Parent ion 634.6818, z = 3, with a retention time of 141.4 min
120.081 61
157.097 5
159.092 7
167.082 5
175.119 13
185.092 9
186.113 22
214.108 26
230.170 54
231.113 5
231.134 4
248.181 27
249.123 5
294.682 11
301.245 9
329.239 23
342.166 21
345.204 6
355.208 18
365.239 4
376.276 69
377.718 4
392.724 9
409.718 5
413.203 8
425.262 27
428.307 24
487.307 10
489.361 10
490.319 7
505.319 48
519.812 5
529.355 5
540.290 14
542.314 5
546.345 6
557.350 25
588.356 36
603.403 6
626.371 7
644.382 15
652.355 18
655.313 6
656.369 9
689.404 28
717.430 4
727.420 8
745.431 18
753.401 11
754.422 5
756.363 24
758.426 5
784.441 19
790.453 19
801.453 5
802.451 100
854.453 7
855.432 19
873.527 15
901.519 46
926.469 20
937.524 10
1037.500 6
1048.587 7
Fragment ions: 376.276 is y1 +K(+229.16); 505.319 is y2 +E; 652.355 is y3 +M(+15.99); 753.401 is y4 +T; 854.453 is y5 +T; 329.239 is b1 +(+229.16)-V; 428.307 is b2 +V; 557.350 is b3 +E; 644.382 is b4 +S; 745.431 is b5 +T; 802.451 is b6 +G; 901.519 is b7 +V; 1048.587 is b8 +F; 487.307 is y2-18; 588.356 is y3-64; 689.404 is y4-64; 790.453 is y5-64; 937.524 is y6-64; 626.371 is b4-18; 727.420 is b5-18; 784.441 is b6-18; 301.245 is a1; 529.355 is a3; 717.430 is a5; 873.527 is a7; 157.097 is int(GV); 231.113 is int(FT-18); 249.123 is int(FT); 120.081 is immonium F; 230.170 is cleaved tag
Suggested sequence: (+229.16)-VVESTGVFTTM(+15.99)EK(+229.16)
Confidence: 0.99
Other possibilities: none
Modified residues: a TMT 6/10/11-plex tag on the N-terminus, oxidation on M11 and a TMT 6/10/11-plex tag on K13; Chemical formula: C78[13C]8H142N16[15N]2O27S; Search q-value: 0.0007; Organism: Homo sapiens; Measured neutral mass: 1901.024 Da; Peptide ends: one end was not made by the enzyme

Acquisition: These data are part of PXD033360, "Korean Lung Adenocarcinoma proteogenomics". The sample is from Homo sapiens. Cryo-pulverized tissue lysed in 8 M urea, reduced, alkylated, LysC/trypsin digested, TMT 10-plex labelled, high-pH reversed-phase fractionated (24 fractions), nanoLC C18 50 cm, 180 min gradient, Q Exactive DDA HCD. Enzyme: trypsin. Peptides were fragmented with HCD and the spectra were recorded on Q Exactive.